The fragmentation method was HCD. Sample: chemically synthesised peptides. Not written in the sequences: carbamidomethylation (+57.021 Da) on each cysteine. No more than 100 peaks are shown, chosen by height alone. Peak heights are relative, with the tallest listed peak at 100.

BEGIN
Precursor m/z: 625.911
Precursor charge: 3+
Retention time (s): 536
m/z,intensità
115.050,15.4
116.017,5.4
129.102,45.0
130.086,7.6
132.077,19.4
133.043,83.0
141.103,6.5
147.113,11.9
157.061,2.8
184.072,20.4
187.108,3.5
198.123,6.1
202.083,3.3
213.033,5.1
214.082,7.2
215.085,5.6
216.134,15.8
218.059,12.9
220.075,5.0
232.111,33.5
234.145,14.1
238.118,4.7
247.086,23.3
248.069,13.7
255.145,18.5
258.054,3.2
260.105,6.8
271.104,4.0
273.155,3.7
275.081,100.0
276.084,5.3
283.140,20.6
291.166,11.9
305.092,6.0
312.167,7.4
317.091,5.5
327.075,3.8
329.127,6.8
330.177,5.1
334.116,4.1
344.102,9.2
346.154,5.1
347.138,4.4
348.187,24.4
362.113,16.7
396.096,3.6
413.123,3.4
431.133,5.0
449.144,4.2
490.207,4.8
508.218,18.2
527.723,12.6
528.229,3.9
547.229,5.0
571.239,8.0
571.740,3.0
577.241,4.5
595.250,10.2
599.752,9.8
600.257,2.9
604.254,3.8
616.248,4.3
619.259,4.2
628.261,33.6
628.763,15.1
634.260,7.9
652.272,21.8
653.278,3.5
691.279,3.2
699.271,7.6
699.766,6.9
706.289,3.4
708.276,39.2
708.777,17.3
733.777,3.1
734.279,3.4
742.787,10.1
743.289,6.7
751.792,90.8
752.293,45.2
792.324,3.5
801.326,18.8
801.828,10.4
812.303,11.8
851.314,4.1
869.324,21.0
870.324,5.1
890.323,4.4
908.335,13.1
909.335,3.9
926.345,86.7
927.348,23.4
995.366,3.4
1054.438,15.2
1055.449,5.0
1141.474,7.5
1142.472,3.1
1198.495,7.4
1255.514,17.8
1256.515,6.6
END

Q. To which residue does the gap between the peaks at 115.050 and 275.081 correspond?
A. Subtraction gives 160.031, which matches the residue mass of cysteine (C) with carbamidomethylation (160.031).

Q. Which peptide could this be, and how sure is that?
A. GGCVSCGGSKGGCGSCGGSK
Confidence: 99%

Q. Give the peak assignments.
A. b2 (115.050), y1-H2O (129.102), y1-NH3 (130.086), immonium C(cam) (133.043), y1 (147.113), int(GGS-H2O) (184.072), int(VS) (187.108), int(GGS) (202.083), y2-H2O (216.134), int(GC) (218.059), int(SC-CO) (220.075), int(CV-CO) (232.111), y2 (234.145), a3 (247.086), int(SC) (248.069), int(CV) (260.105), y3-H2O (273.155), b3 (275.081), b3 isotope (276.084), y3 (291.166), int(SCG) (305.092), int(CVS-H2O) (329.127), y4-H2O (330.177), int(CVS) (347.138), y4 (348.187), int(SCGG) (362.113), y5-H2O (490.207), y5 (508.218), y11^2 (527.723), y11^2 isotope (528.229), y12^2 (571.239), y12^2 isotope (571.740), y6-H2O (577.241), y6 (595.250), y13^2 (599.752), y13^2 isotope (600.257), y14-H2O^2 (619.259), y14^2 (628.261), y14^2 isotope (628.763), y7-H2O (634.260), y7 (652.272), y7 isotope (653.278), y15-H2O^2 (699.271), y15-H2O^2 isotope (699.766), y15^2 (708.276), y15^2 isotope (708.777), y16-H2O^2 (742.787), y16-H2O^2 isotope (743.289), y16^2 (751.792), y16^2 isotope (752.293), y17-H2O^2 (792.324), y17^2 (801.326), y17^2 isotope (801.828), y8 (812.303), y9-H2O (851.314), y9 (869.324), y9 isotope (870.324), y10-H2O (908.335), y10-H2O isotope (909.335), y10 (926.345), y10 isotope (927.348), y11 (1054.438), y11 isotope (1055.449), y12 (1141.474), y12 isotope (1142.472), y13 (1198.495), y14 (1255.514), y14 isotope (1256.515)